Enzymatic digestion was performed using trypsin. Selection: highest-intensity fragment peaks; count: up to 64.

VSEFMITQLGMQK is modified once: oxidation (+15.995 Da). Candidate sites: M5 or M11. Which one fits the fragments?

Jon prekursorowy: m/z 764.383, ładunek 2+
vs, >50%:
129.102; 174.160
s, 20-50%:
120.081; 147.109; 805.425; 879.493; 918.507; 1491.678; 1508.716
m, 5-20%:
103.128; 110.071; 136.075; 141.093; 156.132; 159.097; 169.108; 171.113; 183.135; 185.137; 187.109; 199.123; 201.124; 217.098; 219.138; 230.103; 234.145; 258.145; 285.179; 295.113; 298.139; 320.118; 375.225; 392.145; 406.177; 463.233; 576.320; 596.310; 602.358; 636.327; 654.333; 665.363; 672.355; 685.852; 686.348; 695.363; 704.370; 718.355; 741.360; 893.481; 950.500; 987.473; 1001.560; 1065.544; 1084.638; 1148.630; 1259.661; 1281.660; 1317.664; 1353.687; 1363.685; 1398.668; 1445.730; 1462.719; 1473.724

Modification site M5, peptide VSEFM(+15.99)ITQLGMQK. The ions y(4) at 463.233, y(7) at 805.425 and y(8) at 918.507 fit M5 and not M11.

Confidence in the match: 0.99
Assigned peaks: 129.102 is y(1)-H2O, 120.081 is immonium F, 805.425 is y(7), 918.507 is y(8), 463.233 is y(4), 1065.544 is b(9), 576.320 is y(5), 187.109 is b(2), 704.370 is y(6), 298.139 is b(3)-H2O, 258.145 is y(2)-NH3